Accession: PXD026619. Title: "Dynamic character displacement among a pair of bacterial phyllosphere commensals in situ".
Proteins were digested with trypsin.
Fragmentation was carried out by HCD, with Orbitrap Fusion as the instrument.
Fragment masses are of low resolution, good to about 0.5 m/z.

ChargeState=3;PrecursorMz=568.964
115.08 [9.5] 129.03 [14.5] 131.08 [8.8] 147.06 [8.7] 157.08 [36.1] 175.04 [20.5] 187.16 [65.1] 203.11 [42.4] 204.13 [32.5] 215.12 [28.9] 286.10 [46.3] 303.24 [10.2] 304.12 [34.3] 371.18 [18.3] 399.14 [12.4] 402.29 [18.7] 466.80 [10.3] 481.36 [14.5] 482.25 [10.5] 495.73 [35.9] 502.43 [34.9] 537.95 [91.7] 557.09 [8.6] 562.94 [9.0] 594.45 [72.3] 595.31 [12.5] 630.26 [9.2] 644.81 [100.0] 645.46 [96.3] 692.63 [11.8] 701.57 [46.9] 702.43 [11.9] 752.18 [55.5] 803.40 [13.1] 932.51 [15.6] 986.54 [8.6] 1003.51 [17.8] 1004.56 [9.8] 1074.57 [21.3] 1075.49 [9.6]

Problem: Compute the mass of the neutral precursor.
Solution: Neutral mass = 3 × (m/z − 1.00728) = 1703.870 Da.

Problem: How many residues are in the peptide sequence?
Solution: The peptide is 16 residues long.

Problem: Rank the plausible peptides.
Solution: {"SDTLTLAAETRDQVGK": "99%"}

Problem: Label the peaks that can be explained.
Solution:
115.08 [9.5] [?] 129.03 [14.5] [y1-H2O] 131.08 [8.8] [?] 147.06 [8.7] [y1] 157.08 [36.1] [?] 175.04 [20.5] [a2] 187.16 [65.1] [y2-NH3] 203.11 [42.4] [b2] 204.13 [32.5] [y2] 215.12 [28.9] [?] 286.10 [46.3] [b3-H2O] 303.24 [10.2] [y3] 304.12 [34.3] [b3] 371.18 [18.3] [?] 399.14 [12.4] [b4-H2O] 402.29 [18.7] [y7^2] 466.80 [10.3] [y8^2] 481.36 [14.5] [?] 482.25 [10.5] [?] 495.73 [35.9] [?] 502.43 [34.9] [y9^2 or b10^2] 537.95 [91.7] [y10^2] 557.09 [8.6] [?] 562.94 [9.0] [p-H2O^3] 594.45 [72.3] [y11^2] 595.31 [12.5] [?] 630.26 [9.2] [?] 644.81 [100.0] [y12^2] 645.46 [96.3] [?] 692.63 [11.8] [?] 701.57 [46.9] [y13^2] 702.43 [11.9] [?] 752.18 [55.5] [y14^2] 803.40 [13.1] [y7] 932.51 [15.6] [y8] 986.54 [8.6] [y9-NH3] 1003.51 [17.8] [y9 or b10] 1004.56 [9.8] [?] 1074.57 [21.3] [y10] 1075.49 [9.6] [y10+i]

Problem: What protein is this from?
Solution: Large ribosomal subunit protein bL25 (rplY, A0A147IXA3, Sphingomonas sanguinis), residues 2 to 17.